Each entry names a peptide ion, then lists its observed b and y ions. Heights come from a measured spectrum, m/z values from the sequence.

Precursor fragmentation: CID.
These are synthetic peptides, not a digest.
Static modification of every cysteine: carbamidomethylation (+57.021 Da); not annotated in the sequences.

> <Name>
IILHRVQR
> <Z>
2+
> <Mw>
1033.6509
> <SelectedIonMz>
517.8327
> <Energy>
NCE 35
mass	rel_int (%)	label
175.119	46.9	y1
227.175	33.3	b2
239.163	1.2	b4 2+
279.677	2.5	y4 2+
303.178	17.3	y2
317.213	2.5	b5 2+
340.259	32.1	b3
348.207	18.5	y5 2+
366.748	6.2	b6 2+
402.246	38.3	y3
404.749	55.6	y6 2+
430.777	23.5	b7 2+
461.291	25.9	y7 2+
477.318	23.5	b4
558.347	8.6	y4
633.419	19.8	b5
695.406	14.8	y5
732.488	16.1	b6
808.490	14.8	y6
860.547	100.0	b7

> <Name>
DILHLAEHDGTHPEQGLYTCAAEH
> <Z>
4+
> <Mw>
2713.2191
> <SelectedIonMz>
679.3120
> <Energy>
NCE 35
mass	rel_int (%)	label
229.118	3.0	b2
285.119	3.0	y2
294.116	3.0	y5 2+
342.202	1.0	b3
344.640	7.0	y6 2+
356.156	5.0	y3
426.171	8.0	y7 2+
427.194	14.0	y4
465.246	5.0	b8 2+
479.261	4.0	b4
511.224	1.0	y9 2+
522.759	28.0	b9 2+
538.572	4.0	y14 3+
551.270	3.0	b10 2+
557.579	4.0	y15 3+
565.269	16.0	b15 3+
575.253	7.0	y10 2+
584.276	61.0	b16 3+
587.224	24.0	y5
592.345	7.0	b5
595.921	2.0	y16 3+
601.794	2.0	b11 2+
621.971	21.0	b17 3+
639.775	4.0	y11 2+
641.608	9.0	y17 3+
663.382	6.0	b6
670.323	10.0	b12 2+
688.272	54.0	y6
708.301	6.0	y19 3+
710.008	29.0	b19 3+
718.849	3.0	b13 2+
745.996	6.0	y20 3+
756.830	6.0	y13 2+
763.352	3.0	b20 3+
783.371	15.0	b14 2+
787.031	5.0	b21 3+
791.682	21.0	y21 3+
792.425	23.0	b7
807.354	4.0	y14 2+
810.710	2.0	b22 3+
829.377	40.0	y22 3+
835.865	8.0	y15 2+
847.400	11.0	b15 2+
851.335	37.0	y7
853.724	10.0	b23 3+
867.071	3.0	y23 3+
875.911	72.0	b16 2+
893.378	6.0	y16 2+
929.484	2.0	b8
932.453	100.0	b17 2+
961.908	2.0	y17 2+
964.419	3.0	y8
1013.984	38.0	b18 2+
1021.441	7.0	y9
1044.511	4.0	b9
1061.948	2.0	y19 2+
1064.508	5.0	b19 2+
1101.532	2.0	b10
1118.490	2.0	y20 2+
1144.524	1.0	b20 2+
1149.499	2.0	y10
1180.042	2.0	b21 2+
1202.580	3.0	b11
1215.561	1.0	b22 2+
1339.639	2.0	b12

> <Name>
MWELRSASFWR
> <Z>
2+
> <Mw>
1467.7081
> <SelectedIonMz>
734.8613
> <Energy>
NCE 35
mass	rel_int (%)	label
318.127	11.0	b2
361.198	4.0	y2
447.170	12.0	b3
455.238	2.0	y7 2+
508.267	5.0	y3
511.780	100.0	y8 2+
560.254	3.0	b4
576.301	4.0	y9 2+
595.299	10.0	y4
647.805	4.0	b10 2+
666.336	14.0	y5
669.341	6.0	y10 2+
716.355	17.0	b5
753.368	38.0	y6
803.387	3.0	b6
874.424	7.0	b7
961.456	8.0	b8
1108.524	27.0	b9
1294.604	23.0	b10

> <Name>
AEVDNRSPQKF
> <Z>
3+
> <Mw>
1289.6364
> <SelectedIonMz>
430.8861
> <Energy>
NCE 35
mass	rel_int (%)	label
201.087	12.0	b2
300.155	1.0	b3
386.683	1.0	b7 2+
415.182	3.0	b4
422.240	1.0	y3
438.738	5.0	y7 2+
496.251	17.0	y8 2+
519.293	2.0	y4
545.786	100.0	y9 2+
563.286	3.0	b10 2+
610.307	6.0	y10 2+

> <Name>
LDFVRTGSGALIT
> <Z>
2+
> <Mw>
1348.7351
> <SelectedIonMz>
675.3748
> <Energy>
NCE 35
mass	rel_int (%)	label
233.150	3.0	y2
346.234	1.0	y3
376.187	2.0	b3
475.255	2.0	b4
502.762	7.0	b10 2+
559.304	56.0	b11 2+
561.324	4.0	y6
615.846	100.0	b12 2+
618.346	1.0	y7
631.356	7.0	b5
719.393	4.0	y8
732.404	2.0	b6
789.425	2.0	b7
875.495	5.0	y9
876.457	5.0	b8
933.479	1.0	b9
974.563	2.0	y10
1004.516	13.0	b10
1117.600	34.0	b11

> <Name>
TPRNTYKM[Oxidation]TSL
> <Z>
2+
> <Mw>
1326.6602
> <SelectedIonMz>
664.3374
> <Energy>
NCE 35
mass	rel_int (%)	label
431.233	4.0	b7 2+
467.217	16.0	y4
504.750	20.0	b8 2+
555.274	56.0	b9 2+
565.287	20.0	y9 2+
570.299	20.0	b5
595.312	24.0	y5
598.790	40.0	b10 2+
613.814	4.0	y10 2+
733.363	40.0	b6
861.458	100.0	b7
973.466	8.0	y8
1008.493	12.0	b8

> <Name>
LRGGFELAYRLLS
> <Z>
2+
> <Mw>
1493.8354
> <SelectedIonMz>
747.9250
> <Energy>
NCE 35
mass	rel_int (%)	label
270.192	6.9	b2
327.214	1.1	b3
384.235	1.1	b4
387.219	4.6	b7 2+
422.737	2.3	b8 2+
488.319	6.9	y4
504.269	6.9	b9 2+
531.304	5.7	b5
582.320	71.2	b10 2+
613.332	2.3	y11 2+
638.862	33.3	b11 2+
651.382	16.1	y5
660.346	37.9	b6
691.383	9.2	y12 2+
695.404	100.0	b12 2+
722.420	16.1	y6
773.430	14.9	b7
835.504	42.5	y7
844.468	32.2	b8
964.546	10.3	y8
1007.531	14.9	b9
1111.615	4.6	y9
1163.632	1.1	b10
1168.636	5.7	y10
1225.658	51.7	y11

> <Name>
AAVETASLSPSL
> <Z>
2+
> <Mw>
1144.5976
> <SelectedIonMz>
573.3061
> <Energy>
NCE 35
mass	rel_int (%)	label
242.150	4.3	b3
316.187	30.4	y3
371.193	4.3	b4
403.219	95.7	y4
472.240	8.7	b5
516.303	100.0	y5
543.277	43.5	b6
603.335	43.5	y6
630.309	4.3	b7
674.372	8.7	y7
743.393	73.9	b8
775.420	8.7	y8
830.425	21.7	b9
1014.510	8.7	b11

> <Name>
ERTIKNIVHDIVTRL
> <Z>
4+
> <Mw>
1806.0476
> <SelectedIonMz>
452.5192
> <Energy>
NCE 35
mass	rel_int (%)	label
244.663	2.0	y4 2+
286.151	1.0	b2
288.203	2.0	y2
301.205	2.0	y5 2+
314.692	1.0	b5 2+
355.885	1.0	y9 3+
358.719	9.0	y6 2+
364.549	22.0	b9 3+
371.714	3.0	b6 2+
387.199	5.0	b3
389.251	29.0	y3
393.900	3.0	y10 3+
402.891	100.0	b10 3+
427.248	18.0	y7 2+
428.256	8.0	b7 2+
436.598	4.0	y11 3+
440.586	17.0	b11 3+
473.609	2.0	b12 3+
474.293	2.0	y12 3+
476.782	19.0	y8 2+
477.790	11.0	b8 2+
488.319	90.0	y4
500.283	20.0	b4
507.975	2.0	y13 3+
533.324	15.0	y9 2+
546.320	33.0	b9 2+
560.009	1.0	y14 3+
590.346	56.0	y10 2+
601.403	28.0	y5
603.833	60.0	b10 2+
628.378	12.0	b5
654.393	5.0	y11 2+
660.375	7.0	b11 2+
716.430	22.0	y6
853.489	4.0	y7
952.557	2.0	y8

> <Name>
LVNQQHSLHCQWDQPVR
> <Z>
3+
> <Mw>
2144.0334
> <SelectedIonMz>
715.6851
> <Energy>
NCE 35
mass	rel_int (%)	label
213.160	2.3	b2
327.203	3.4	b3
371.240	13.6	y3
400.706	1.1	y6 2+
455.261	5.7	b4
464.735	2.3	y7 2+
499.299	57.9	y4
529.281	14.8	b9 2+
544.751	9.1	y8 2+
583.320	11.4	b5
609.296	19.3	b10 2+
613.280	25.0	y9 2+
614.326	20.5	y5
669.822	10.2	y10 2+
673.325	23.9	b11 2+
720.379	1.1	b6
766.365	4.5	b12 2+
781.868	46.6	y12 2+
800.405	21.6	y6
807.411	3.4	b7
823.878	80.7	b13 2+
845.897	11.4	y13 2+
887.908	23.9	b14 2+
909.926	5.7	y14 2+
920.495	9.1	b8
928.464	14.8	y7
936.434	2.3	b15 2+
966.948	100.0	y15 2+
985.968	4.5	b16 2+
1016.482	3.4	y16 2+
1057.554	9.1	b9
1088.494	19.3	y8
1217.584	1.1	b10
1225.553	3.4	y9
1562.728	1.1	y12

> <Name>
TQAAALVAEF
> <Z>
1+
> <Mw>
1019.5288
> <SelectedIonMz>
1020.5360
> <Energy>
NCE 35
mass	rel_int (%)	label
443.225	2.0	b5
556.309	15.0	b6
578.318	3.0	y5
649.356	2.0	y6
655.377	35.0	b7
720.393	1.0	y7
726.414	34.0	b8
791.430	1.0	y8
855.457	100.0	b9

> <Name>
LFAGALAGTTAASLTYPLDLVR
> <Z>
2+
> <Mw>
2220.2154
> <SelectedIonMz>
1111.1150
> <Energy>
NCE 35
mass	rel_int (%)	label
387.271	5.0	y3
460.255	1.0	b5
502.298	3.0	y4
573.340	3.0	b6
644.377	5.0	b7
701.398	2.0	b8
712.435	100.0	y6
802.446	2.0	b9
875.499	60.0	y7
903.493	3.0	b10
974.531	6.0	b11
976.546	52.0	y8
1045.568	10.0	b12
1089.630	19.0	y9
1132.600	4.0	b13
1176.662	39.0	y10
1245.684	6.0	b14
1247.699	36.0	y11
1318.737	19.0	y12
1346.731	17.0	b15
1419.784	12.0	y13
1509.795	11.0	b16
1520.832	5.0	y14
1577.853	16.0	y15
1648.891	7.0	y16
1761.974	2.0	y17